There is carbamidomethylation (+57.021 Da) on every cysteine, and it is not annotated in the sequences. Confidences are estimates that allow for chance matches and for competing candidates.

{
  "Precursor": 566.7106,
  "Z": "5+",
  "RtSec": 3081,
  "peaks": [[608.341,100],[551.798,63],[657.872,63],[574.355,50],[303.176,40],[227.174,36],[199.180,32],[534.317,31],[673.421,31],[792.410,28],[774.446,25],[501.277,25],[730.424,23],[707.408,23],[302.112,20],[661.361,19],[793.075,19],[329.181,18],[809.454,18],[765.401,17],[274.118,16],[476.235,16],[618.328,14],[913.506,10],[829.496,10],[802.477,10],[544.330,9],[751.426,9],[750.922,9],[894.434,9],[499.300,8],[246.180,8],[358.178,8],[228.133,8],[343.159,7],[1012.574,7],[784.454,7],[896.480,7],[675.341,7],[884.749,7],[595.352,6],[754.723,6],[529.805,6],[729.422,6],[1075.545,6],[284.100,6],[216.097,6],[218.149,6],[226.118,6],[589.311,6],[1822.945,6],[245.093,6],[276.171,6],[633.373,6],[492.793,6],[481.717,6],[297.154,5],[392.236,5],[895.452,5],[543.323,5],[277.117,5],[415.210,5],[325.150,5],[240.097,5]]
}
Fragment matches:
199.180 → a2
226.118 → PQ internal
227.174 → b2
228.133 → LN internal
303.176 → y3
501.277 → y9^2+
551.798 → y10^2+
608.341 → y11^2+
657.872 → y12^2+
675.341 → y6
707.408 → y13^2+
750.922 → y14^2+
751.426 → y14^2+ M+1
792.410 → y22^3+
896.480 → y17^2+
1075.545 → y20^2+
Top hit: ILLNPQDKDGSFSVVITGLRKEDAGR isolated at M+1
Assignment confidence: 0.80
Runners-up: ILLN(deam)PQDKDGSFSVVITGLRKEDAGR - 0.05
From protein: Polymeric immunoglobulin receptor (PIGR, P01833); Species: Homo sapiens; Neutral mass: 2828.517 Da (M+1 peak)

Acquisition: Sample: Homo sapiens. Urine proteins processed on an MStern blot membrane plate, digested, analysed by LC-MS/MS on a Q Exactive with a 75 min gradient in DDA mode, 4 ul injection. Experimental condition: material: urine; method: MStern blot, Q Exactive, 75 min gradient, DDA. The protease used was trypsin. Fragmentation = HCD.